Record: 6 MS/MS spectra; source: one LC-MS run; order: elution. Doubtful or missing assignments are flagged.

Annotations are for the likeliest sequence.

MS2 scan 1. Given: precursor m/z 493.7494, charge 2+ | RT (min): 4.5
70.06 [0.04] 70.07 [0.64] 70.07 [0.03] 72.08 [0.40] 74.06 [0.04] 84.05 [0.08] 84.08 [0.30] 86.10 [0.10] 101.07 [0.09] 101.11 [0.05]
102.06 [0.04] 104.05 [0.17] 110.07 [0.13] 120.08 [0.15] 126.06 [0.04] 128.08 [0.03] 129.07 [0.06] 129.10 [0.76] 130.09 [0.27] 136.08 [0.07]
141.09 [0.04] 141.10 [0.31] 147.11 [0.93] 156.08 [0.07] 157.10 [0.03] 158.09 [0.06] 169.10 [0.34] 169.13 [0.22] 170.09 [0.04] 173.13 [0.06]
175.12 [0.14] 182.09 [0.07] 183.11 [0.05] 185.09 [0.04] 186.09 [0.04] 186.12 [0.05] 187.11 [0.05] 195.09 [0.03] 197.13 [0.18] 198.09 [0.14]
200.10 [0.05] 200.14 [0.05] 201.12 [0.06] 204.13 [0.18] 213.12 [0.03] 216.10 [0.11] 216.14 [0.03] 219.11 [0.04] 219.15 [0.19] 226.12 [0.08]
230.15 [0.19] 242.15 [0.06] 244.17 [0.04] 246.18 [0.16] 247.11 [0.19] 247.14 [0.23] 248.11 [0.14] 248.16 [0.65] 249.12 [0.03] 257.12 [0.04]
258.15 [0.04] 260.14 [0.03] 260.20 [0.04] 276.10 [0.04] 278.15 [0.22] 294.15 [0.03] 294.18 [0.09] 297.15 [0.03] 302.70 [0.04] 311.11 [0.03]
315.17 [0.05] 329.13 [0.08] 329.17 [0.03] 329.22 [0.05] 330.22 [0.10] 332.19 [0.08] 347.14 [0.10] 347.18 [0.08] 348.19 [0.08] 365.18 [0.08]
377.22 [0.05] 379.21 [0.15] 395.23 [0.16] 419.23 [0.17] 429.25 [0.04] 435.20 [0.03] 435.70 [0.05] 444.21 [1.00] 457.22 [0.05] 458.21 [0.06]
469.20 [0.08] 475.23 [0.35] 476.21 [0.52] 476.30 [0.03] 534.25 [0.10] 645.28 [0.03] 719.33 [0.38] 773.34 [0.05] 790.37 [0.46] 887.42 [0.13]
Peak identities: -
Sequences that fit: no reliable match

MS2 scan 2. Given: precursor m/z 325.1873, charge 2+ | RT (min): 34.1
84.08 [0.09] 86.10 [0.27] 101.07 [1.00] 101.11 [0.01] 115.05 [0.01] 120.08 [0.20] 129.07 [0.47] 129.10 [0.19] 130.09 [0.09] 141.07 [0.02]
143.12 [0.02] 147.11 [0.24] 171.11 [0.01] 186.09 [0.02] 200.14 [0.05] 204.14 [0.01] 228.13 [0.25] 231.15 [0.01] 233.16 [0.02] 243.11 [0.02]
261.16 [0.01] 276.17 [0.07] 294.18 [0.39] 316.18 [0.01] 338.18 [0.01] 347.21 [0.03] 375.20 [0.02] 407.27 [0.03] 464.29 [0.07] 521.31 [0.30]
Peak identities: 147.11 y1 +K, 294.18 y2 +F, 407.27 y3 +I, 464.29 y4 +G, 521.31 y5 +G, 261.16 y5++, 129.07 b2 +GA, 186.09 b3 +G, 243.11 b4 +G, 129.10 y1-H2O, 130.09 y1-NH3, 276.17 y2-H2O, 338.18 b5-H2O, 101.07 a2, 316.18 prec-H2O++, 115.05 internal-GG, 143.12 internal-GI-CO, 171.11 internal-GI, 228.13 internal-GGI, 375.20 internal-GGIF, 84.08 immonium K-NH3, 86.10 immonium L/I, 101.11 immonium K, 120.08 immonium F
Sequences that fit: {"GAGGIFK": "good, 85%", "something unlisted": "speculative, 15%"}

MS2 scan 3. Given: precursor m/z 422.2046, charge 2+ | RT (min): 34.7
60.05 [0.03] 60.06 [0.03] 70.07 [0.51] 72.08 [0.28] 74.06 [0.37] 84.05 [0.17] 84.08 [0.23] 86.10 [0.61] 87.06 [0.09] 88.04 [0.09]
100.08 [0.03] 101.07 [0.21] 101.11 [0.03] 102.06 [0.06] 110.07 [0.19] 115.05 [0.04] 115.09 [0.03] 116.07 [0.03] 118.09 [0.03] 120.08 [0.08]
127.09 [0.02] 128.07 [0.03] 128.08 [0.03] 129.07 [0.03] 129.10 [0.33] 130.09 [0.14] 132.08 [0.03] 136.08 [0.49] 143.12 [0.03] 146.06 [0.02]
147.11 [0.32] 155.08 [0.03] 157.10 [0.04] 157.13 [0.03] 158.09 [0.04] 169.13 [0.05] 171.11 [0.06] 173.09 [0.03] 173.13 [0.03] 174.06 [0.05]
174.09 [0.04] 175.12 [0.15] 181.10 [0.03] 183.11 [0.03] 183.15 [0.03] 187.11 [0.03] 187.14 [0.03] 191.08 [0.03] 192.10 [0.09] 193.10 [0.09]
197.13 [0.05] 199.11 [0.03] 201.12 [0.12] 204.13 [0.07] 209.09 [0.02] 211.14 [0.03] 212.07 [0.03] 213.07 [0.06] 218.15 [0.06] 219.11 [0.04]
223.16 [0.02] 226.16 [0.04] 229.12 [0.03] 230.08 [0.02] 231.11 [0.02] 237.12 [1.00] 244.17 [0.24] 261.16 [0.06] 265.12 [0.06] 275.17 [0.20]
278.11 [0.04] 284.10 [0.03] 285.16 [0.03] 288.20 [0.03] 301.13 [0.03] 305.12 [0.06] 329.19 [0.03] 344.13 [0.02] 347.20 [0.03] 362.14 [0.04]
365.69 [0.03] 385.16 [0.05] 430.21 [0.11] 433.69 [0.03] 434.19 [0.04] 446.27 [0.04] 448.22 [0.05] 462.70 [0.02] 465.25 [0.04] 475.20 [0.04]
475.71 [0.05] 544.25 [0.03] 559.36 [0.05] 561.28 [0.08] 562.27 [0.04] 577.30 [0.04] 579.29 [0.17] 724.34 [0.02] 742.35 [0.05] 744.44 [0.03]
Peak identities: -
Sequences that fit: unknown

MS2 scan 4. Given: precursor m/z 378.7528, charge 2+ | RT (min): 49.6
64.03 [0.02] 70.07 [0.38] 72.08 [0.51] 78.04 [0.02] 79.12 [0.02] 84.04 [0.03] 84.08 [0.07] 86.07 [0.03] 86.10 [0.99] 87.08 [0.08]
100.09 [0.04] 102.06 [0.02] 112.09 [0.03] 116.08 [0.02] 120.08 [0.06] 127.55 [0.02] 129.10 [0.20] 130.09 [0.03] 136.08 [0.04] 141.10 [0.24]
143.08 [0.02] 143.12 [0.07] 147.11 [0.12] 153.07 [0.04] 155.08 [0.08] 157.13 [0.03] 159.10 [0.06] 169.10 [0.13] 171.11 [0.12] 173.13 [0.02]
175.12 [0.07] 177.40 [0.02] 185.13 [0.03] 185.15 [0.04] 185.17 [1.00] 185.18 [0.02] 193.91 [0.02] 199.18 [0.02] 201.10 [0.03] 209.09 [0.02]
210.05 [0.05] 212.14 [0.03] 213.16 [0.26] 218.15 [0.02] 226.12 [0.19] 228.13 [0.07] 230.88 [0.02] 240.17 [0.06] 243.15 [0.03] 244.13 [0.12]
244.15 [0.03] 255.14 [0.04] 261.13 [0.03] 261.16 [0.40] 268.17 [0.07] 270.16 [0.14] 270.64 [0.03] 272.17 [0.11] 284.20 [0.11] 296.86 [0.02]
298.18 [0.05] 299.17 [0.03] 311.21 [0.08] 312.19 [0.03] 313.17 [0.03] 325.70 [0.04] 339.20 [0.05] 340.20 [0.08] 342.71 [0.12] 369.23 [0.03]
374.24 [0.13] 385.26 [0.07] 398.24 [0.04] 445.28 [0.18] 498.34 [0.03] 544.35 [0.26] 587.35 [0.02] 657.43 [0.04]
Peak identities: 147.11 y1 +K, 261.16 y2 +N, 374.24 y3 +I, 445.28 y4 +A, 544.35 y5 +V, 657.43 y6 +I, 213.16 b2 +VI, 129.10 y1-H2O, 130.09 y1-NH3, 243.15 y2-H2O, 244.13 y2-NH3, 185.17 a2, 143.12 internal-VA-CO, 157.13 internal-AI-CO, 171.11 internal-VA, 185.13 internal-AI, 228.13 internal-IN, 284.20 internal-IVA, 299.17 internal-AIN, 398.24 internal-VAIN, 72.08 immonium V, 84.08 immonium K-NH3, 86.10 immonium L/I
Sequences that fit: {"VIVAINK": "good, 95%"}

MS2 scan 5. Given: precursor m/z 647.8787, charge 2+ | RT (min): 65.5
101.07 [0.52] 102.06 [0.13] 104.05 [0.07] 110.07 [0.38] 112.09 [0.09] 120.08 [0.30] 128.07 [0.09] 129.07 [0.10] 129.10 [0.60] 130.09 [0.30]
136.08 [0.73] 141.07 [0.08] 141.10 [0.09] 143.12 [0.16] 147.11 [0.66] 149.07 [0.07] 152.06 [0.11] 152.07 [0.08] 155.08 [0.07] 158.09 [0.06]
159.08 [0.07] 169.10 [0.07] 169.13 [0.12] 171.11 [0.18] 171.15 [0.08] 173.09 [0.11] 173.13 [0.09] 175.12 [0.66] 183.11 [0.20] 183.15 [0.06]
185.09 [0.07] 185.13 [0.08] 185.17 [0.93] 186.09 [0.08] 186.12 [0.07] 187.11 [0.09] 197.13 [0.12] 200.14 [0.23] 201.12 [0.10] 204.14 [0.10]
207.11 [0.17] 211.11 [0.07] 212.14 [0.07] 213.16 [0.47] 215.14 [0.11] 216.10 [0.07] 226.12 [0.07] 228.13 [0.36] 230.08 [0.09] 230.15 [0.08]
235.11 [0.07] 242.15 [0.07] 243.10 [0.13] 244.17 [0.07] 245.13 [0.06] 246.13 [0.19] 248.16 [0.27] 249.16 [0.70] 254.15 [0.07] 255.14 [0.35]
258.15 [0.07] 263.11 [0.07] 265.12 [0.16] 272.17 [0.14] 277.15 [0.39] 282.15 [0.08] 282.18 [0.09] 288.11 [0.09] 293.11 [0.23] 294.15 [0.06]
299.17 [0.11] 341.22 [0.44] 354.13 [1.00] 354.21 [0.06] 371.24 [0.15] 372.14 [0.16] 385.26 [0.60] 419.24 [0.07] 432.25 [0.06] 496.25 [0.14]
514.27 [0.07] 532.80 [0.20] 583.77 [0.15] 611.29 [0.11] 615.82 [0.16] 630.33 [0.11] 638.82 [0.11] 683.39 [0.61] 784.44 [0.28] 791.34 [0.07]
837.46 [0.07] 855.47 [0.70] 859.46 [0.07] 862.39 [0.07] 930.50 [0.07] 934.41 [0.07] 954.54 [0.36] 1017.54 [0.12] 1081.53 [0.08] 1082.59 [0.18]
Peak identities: 175.12 y1 +R, 371.24 y3 +PV, 683.39 y6 +PSQ, 784.44 y7 +T, 855.47 y8 +A, 954.54 y9 +V, 1082.59 y10 +Q, 213.16 b2 +IV, 341.22 b3 +Q, 158.09 y1-NH3, 354.21 y3-NH3, 837.46 y8-H2O, 419.24 y8-H2O++, 532.80 y10-H2O++, 185.17 a2, 299.17 internal-QVA, 101.07 immonium Q, 112.09 immonium R-NH3
Sequences that fit: {"IVQVATPSQPVR": "firm, 98%"}

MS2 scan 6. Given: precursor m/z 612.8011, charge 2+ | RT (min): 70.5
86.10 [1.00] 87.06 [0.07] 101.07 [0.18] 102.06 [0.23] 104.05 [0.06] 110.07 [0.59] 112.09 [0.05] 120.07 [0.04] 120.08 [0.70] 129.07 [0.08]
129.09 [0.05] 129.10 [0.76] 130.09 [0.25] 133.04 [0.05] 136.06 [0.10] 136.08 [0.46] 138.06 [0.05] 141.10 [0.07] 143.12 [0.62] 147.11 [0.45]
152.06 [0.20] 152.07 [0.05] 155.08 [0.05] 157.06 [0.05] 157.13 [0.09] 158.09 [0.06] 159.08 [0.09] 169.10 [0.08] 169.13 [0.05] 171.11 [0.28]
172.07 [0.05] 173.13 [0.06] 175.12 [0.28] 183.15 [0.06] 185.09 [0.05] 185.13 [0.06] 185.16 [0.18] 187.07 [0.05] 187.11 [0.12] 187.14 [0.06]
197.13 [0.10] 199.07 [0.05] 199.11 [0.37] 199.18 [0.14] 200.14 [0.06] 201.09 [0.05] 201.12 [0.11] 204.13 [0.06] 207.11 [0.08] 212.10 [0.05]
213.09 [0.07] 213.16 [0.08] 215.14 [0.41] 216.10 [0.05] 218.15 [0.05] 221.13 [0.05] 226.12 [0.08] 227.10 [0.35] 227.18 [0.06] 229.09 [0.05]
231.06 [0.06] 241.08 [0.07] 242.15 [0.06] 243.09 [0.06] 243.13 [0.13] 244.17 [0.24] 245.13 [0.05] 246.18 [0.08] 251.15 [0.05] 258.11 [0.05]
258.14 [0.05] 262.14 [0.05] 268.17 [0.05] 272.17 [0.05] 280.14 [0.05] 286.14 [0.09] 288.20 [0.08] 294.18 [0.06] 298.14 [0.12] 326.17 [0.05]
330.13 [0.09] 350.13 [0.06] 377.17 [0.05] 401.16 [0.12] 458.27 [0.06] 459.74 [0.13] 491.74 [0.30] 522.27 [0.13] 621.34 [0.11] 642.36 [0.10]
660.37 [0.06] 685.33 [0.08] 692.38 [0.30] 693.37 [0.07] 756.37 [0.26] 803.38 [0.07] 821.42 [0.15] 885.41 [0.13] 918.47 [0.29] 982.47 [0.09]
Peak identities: 175.12 y1 +R, 522.27 y4 +SLM[Oxidation], 685.33 y5 +Y, 756.37 y6 +A, 885.41 y7 +E, 982.47 y8 +P, 491.74 y8++, 243.13 b2 +LE, 158.09 y1-NH3, 458.27 y4-CH4SO, 692.38 y6-CH4SO, 821.42 y7-CH4SO, 459.74 y8-CH4SO++, 215.14 a2, 298.14 internal-PEA, 86.10 immonium L/I, 102.06 immonium E, 104.05 immonium M, 112.09 immonium R-NH3, 136.08 immonium Y
Sequences that fit: {"LEPEAYSLM[Oxidation]R": "good, 90%"}

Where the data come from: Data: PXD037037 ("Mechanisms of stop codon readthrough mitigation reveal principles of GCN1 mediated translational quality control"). Species in the dataset: Caenorhabditis elegans and Homo sapiens. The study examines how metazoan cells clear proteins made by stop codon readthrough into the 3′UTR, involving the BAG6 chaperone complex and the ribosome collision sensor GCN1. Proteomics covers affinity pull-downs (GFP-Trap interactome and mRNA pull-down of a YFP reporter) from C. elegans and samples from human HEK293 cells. Worm lysates were used for GFP-Trap or UV-crosslinked biotinylated-probe mRNA pull-down. Bound proteins were digested on-bead with the iST kit (trypsin) and measured label-free on a Q Exactive HF. The proteins were cleaved with trypsin. Run on Q Exactive HF, fragmented with HCD.